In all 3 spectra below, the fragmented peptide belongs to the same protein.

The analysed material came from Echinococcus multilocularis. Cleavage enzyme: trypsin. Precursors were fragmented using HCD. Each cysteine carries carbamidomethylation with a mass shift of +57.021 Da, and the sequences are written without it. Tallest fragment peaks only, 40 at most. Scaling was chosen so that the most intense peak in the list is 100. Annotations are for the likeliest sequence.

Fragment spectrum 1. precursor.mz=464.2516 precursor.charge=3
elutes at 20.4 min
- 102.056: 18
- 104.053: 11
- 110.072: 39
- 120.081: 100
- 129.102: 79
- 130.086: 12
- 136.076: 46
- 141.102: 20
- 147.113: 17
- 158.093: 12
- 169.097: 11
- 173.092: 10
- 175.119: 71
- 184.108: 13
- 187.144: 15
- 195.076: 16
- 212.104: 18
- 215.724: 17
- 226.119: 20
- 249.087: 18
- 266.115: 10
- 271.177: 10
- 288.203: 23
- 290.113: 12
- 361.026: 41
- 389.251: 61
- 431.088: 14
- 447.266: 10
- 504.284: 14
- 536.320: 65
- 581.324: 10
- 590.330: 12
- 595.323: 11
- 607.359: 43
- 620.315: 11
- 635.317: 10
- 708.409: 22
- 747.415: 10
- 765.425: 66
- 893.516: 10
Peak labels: y1 (175.119), y2 (288.203), y3 (389.251), y4 (536.320), y5 (607.359), y6 (708.409), y7 (765.425), y8 (893.516), y8++ (447.266), y9++ (504.284), y11++ (590.330), b2 (212.104), y1-NH3 (158.093), y2-NH3 (271.177), y7-H2O (747.415), y11-H2O++ (581.324), b2-NH3 (195.076), b3-NH3 (266.115), a2 (184.108), internal PA-CO (141.102), internal PA (169.097), internal AT (173.092), imm F (120.081)
Peptide call: NPATNKGTAFTIR
Confidence: near certain, 99%

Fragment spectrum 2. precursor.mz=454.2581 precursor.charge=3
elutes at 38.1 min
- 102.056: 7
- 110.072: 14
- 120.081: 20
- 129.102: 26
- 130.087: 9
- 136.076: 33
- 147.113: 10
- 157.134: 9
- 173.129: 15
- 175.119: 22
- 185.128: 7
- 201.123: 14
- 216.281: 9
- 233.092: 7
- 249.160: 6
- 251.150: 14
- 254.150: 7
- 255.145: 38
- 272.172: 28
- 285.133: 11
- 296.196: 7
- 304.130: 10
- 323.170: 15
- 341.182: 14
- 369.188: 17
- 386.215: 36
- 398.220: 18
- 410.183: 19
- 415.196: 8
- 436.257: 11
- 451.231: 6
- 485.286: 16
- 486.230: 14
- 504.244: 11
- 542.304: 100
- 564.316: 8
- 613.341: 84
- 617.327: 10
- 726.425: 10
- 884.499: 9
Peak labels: y1 (175.119), y2 (272.172), y3 (386.215), y4 (485.286), y5 (542.304), y6 (613.341), y7 (726.425), y9 (884.499), b2 (201.123), y2-NH3 (255.145), y3-NH3 (369.188), b3-H2O (296.196), b6-H2O (617.327), a2 (173.129), internal AL-CO (157.134), internal AL (185.128), imm Y (136.076)
Peptide call: LSLYSALAGVNPR
Confidence: near certain, 99%

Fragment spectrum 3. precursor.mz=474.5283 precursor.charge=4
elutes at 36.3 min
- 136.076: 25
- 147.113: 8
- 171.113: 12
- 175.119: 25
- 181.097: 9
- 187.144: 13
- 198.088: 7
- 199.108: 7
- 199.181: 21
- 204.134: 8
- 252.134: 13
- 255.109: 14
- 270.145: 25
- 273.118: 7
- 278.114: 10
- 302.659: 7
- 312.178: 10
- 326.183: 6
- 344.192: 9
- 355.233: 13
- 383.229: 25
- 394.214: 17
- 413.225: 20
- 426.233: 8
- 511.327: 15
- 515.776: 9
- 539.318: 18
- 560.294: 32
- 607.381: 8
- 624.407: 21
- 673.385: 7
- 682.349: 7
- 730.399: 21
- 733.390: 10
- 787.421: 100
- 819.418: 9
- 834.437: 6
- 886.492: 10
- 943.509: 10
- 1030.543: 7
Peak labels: y1 (175.119), y2 (312.178), y3 (413.225), y4 (560.294), y6 (730.399), y7 (787.421), y7++ (394.214), y8 (886.492), y9 (943.509), y10 (1030.543), y10++ (515.776), b5 (511.327), b6 (624.407), b6-NH3 (607.381), internal IG (171.113), internal PT-H2O (181.097), internal PT (199.108), internal PTA-H2O (252.134), internal PTA (270.145), internal GASG (273.118), internal ALIG (355.233), internal PTAL (383.229)
Peptide call: LKPTALIGASGVGGLFTHR
Confidence: near certain, 99%

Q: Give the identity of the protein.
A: Malic enzyme (A0A068Y2R7).

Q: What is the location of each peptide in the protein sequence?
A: NPATNKGTAFTIR (29-41), LSLYSALAGVNPR (182-194), LKPTALIGASGVGGLFTHR (382-400).

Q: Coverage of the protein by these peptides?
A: 45/583 residues (8%).